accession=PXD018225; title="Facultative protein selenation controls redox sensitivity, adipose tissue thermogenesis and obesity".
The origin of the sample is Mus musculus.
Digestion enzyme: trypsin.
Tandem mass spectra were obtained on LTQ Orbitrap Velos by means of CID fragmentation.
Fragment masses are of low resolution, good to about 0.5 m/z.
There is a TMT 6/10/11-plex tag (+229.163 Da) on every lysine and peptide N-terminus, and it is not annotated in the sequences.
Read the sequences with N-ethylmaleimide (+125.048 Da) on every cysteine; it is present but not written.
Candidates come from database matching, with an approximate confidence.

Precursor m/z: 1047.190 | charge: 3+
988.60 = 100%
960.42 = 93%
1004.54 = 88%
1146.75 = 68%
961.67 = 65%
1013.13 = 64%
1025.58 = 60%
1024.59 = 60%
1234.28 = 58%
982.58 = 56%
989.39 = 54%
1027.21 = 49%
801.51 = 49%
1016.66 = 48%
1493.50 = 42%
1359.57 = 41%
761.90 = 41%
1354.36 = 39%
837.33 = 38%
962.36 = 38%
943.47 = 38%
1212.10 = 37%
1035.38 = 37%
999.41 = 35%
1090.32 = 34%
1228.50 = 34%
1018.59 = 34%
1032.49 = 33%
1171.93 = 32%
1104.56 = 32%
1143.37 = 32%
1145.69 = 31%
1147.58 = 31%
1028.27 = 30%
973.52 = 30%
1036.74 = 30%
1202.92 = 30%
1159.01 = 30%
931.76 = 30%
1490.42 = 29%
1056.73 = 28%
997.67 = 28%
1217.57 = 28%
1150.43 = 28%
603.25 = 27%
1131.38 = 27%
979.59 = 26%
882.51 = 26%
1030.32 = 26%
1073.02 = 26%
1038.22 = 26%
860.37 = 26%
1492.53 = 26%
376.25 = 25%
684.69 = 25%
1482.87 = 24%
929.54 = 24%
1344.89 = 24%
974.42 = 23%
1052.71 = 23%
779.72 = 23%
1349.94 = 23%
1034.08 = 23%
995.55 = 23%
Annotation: 376.25 [y1], 603.25 [y4], 960.42 [y7], 1146.75 [y9], 1217.57 [y10], 1018.59 [y18++], 860.37 [b6], 973.52 [b7], 1104.56 [b8], 962.36 [b16++], 997.67 [b17++], 1090.32 [b19++], 1212.10 [b21++], 1354.36 [b24++], 801.51 [b13-H2O++], 988.60 [b17-H2O++], 974.42 [b7 M+1]
Assignment: TDEDAVLMDGLTESDTASVNENGLGK
ID confidence: 90%
Formula: C124[13C]8H217N31[15N]2O52S | Share of listed intensity explained: 30% | Backbone bonds with an ion: 10 of 25 | Organism: Mus musculus | Order taken from the database: T1-V6, D9-T16, S18-V19, N20-E21, G23-L24